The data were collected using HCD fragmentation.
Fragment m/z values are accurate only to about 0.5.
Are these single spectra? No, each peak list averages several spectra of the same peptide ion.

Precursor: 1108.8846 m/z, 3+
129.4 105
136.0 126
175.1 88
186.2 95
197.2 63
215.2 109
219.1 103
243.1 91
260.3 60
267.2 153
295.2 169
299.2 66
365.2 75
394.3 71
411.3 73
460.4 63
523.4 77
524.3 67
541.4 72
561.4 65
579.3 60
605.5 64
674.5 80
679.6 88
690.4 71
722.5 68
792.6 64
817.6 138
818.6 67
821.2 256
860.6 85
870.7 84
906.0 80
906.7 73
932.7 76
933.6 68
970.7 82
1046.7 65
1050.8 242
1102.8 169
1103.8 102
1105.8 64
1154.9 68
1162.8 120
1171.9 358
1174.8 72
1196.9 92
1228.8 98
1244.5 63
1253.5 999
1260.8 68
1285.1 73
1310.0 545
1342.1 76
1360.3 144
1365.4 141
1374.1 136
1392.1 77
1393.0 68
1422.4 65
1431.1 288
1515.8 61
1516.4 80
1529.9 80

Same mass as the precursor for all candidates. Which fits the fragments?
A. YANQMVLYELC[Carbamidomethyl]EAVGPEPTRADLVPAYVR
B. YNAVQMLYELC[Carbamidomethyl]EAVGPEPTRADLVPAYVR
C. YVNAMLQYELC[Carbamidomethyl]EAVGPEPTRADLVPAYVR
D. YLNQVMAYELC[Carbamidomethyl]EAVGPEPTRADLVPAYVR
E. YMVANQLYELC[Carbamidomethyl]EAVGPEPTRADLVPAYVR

Chosen: E (YMVANQLYELC[Carbamidomethyl]EAVGPEPTRADLVPAYVR). b and y ions matched in the spectrum: 18 for A, 18 for B, 19 for C, 17 for D and 24 for E.

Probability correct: 0.99
Ion assignments: 136.0 = Y immonium; 175.1 = y1; 219.1 = y3++; 267.2 = a2; 295.2 = b2; 394.3 = b3; 561.4 = b5-H2O; 579.3 = b5; 605.5 = y5; 679.6 = y12++; 690.4 = b6-NH3; 817.6 = y7; 818.6 = y7 M+1; 821.2 = y15++; 870.7 = y16++; 906.0 = y17++; 932.7 = y8; 970.7 = y18++; 1050.8 = y19++; 1162.8 = y21-H2O++; 1171.9 = y21++; 1253.5 = y22++; 1260.8 = y11; 1310.0 = y23++; 1374.1 = y24++; 1431.1 = y25++; 1515.8 = y27++